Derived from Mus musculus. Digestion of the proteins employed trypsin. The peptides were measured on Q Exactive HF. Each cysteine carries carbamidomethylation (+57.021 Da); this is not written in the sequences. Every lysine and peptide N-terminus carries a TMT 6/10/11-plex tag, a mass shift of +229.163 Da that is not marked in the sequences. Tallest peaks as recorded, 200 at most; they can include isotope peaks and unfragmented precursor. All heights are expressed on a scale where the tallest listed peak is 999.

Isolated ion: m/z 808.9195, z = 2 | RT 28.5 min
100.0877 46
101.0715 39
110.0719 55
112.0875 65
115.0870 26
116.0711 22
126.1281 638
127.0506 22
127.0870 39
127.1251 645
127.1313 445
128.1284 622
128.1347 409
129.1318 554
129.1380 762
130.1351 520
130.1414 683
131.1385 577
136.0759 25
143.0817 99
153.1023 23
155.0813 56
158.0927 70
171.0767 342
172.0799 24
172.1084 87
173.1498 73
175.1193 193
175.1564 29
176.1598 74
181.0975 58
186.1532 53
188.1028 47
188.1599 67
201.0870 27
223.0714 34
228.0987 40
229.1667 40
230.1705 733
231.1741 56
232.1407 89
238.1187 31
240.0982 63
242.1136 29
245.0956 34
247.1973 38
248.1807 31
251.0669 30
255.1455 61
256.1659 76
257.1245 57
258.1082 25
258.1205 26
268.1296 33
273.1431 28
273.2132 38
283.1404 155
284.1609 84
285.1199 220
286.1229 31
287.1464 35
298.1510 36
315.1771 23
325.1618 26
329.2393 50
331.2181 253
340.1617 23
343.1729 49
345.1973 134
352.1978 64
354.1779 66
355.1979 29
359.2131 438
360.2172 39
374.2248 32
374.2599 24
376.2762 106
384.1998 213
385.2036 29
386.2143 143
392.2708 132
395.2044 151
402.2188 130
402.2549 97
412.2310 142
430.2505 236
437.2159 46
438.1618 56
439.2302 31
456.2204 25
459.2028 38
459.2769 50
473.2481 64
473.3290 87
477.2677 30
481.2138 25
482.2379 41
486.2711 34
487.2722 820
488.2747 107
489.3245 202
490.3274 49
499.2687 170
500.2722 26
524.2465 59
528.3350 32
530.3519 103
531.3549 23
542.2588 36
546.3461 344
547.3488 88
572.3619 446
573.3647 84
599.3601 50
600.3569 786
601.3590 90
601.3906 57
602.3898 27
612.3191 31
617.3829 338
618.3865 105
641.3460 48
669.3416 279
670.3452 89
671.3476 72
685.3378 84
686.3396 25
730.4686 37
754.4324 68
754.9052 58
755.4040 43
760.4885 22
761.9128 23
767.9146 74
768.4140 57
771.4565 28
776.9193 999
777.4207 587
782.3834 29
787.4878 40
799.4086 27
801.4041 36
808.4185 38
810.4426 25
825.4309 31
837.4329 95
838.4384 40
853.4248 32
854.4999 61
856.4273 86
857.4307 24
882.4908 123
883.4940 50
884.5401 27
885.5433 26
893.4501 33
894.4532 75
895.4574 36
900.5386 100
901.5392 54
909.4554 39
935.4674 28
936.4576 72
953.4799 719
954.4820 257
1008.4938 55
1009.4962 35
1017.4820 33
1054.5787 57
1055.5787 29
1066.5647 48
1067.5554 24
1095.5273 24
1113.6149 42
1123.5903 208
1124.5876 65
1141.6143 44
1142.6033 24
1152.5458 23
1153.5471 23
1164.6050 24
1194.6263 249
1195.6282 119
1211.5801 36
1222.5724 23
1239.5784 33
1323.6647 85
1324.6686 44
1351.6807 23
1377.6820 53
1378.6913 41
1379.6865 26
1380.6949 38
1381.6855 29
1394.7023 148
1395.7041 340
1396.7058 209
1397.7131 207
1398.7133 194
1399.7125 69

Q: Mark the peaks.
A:
776.92 precursor-CH4SO^2
487.27 b3
600.36 b4
129.14 tag reporter
230.17 tag ion
953.48 y10-CH4SO
130.14 tag reporter
127.13 tag reporter
126.13 tag reporter
128.13 tag reporter
777.42 precursor-CH4SO^2+i
131.14 tag reporter
129.13 tag reporter
130.14 tag reporter
572.36 a4
127.13 tag reporter
359.21 b1
128.13 tag reporter
954.48 y10-CH4SO+i
331.22 a1
1194.63 y13-CH4SO
430.25 b2
1123.59 b10-H2O
175.12 y1
283.14 internal PGQ
412.23 y4-CH4SO
882.49 b7
1195.63 y13-CH4SO+i
488.27 b3+i
402.25 a2
601.36 b4+i
232.14 y2
856.43 y9-CH4SO
573.36 a4+i
671.35 y7-CH4SO
158.09 y1-NH3
754.43 b6
354.18 internal PGQA
112.09 imm(R-NH3)
1124.59 b10-H2O+i
854.50 a7
257.12 internal GQA
1054.58 b9
231.17 tag ion+i
883.49 b7+i
459.28 a3
1066.56 y11-CH4SO
1141.61 b10
1113.61 a10
360.22 b1+i
101.07 imm(Q)
459.20 y4-NH3
542.26 internal PGQATS
1017.48 y10
1055.58 b9+i
799.41 y8-CH4SO
857.43 y9-CH4SO+i
315.18 y3-CH4SO

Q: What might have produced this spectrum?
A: EAGLPGQATSPM(+15.99)GR
Assignment confidence: 0.99
Other contenders: none found

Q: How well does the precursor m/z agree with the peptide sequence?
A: +3.3 ppm, based on a calculated m/z of 808.9168.